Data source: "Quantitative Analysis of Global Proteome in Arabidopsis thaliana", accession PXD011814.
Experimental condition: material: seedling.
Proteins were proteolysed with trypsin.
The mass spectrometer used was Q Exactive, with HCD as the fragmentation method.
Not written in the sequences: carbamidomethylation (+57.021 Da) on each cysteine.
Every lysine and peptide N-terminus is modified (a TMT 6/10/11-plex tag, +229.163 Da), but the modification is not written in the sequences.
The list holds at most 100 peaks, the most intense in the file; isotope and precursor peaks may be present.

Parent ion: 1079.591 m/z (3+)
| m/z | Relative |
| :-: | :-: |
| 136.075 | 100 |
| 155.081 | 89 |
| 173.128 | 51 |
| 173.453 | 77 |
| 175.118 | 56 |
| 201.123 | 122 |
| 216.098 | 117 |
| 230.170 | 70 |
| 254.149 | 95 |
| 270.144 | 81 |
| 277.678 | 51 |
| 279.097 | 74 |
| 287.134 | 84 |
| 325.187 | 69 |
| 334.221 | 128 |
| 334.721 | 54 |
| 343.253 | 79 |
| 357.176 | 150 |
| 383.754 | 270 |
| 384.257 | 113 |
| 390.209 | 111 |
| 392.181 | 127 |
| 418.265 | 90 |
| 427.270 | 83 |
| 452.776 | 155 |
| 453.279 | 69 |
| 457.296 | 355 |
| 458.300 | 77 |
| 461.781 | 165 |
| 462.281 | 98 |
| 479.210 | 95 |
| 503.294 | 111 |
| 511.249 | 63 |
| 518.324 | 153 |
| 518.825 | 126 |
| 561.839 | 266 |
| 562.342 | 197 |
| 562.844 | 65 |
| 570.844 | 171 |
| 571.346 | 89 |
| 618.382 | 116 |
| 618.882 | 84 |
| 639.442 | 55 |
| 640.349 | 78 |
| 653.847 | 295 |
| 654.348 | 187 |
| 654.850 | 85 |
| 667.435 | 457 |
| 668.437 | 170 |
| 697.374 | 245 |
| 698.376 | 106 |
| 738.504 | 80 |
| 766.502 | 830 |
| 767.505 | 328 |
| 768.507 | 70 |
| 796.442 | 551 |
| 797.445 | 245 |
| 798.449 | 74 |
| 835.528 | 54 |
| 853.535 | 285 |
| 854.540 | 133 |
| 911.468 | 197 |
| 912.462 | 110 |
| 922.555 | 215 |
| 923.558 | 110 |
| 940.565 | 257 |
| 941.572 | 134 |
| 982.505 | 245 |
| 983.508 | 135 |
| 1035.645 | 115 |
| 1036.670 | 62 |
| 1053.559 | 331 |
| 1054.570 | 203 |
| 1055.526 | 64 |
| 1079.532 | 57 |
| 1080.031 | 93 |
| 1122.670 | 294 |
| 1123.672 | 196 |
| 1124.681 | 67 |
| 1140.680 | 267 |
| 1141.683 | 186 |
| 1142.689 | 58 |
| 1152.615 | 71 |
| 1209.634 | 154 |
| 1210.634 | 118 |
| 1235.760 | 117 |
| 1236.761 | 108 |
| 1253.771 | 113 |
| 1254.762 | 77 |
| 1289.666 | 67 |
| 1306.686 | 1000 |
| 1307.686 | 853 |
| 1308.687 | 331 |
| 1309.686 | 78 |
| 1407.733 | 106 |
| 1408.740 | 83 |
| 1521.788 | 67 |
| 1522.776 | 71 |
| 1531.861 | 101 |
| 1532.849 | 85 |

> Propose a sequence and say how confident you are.
LNPLVSSLSLYDIANTPGVAADVGHINTR
Certainty: 99%

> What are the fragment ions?
175.118 y1, 390.209 y3, 503.294 y4, 640.349 y5, 697.374 y6, 796.442 y7, 911.468 y8, 982.505 y9, 1152.615 y11, 1209.634 y12, 1306.686 y13, 653.847 y13++, 1407.733 y14, 1521.788 y15, 343.253 b1, 457.296 b2, 667.435 b4, 766.502 b5, 853.535 b6, 940.565 b7, 1140.680 b9, 1253.771 b10, 1531.861 b12, 1289.666 y13-NH3, 835.528 b6-H2O, 922.555 b7-H2O, 1035.645 b8-H2O, 1122.670 b9-H2O, 1235.760 b10-H2O, 639.442 a4, 738.504 a5, 155.081 internal PG, 173.128 internal SL-CO, 201.123 internal SL, 216.098 internal NT, 254.149 internal PGV, 279.097 internal YD, 287.134 internal ANT, 325.187 internal NPL, 357.176 internal VAAD, 392.181 internal LYD, 479.210 internal SLYD, 511.249 internal PGVAAD, 136.075 imm Y, 230.170 cleaved tag, 458.300 b2 isotope, 654.348 y13++ isotope, 654.850 y13++ 2nd isotope, 668.437 b4 isotope, 698.376 y6 isotope, 767.505 b5 isotope, 768.507 b5 2nd isotope, 797.445 y7 isotope, 798.449 y7 2nd isotope, 854.540 b6 isotope, 923.558 b7-H2O isotope, 941.572 b7 isotope, 983.508 y9 isotope, 1123.672 b9-H2O isotope, 1124.681 b9-H2O 2nd isotope, 1141.683 b9 isotope, 1142.689 b9 2nd isotope, 1210.634 y12 isotope, 1236.761 b10-H2O isotope, 1307.686 y13 isotope, 1308.687 y13 2nd isotope, 1309.686 y13 3rd isotope, 1408.740 y14 isotope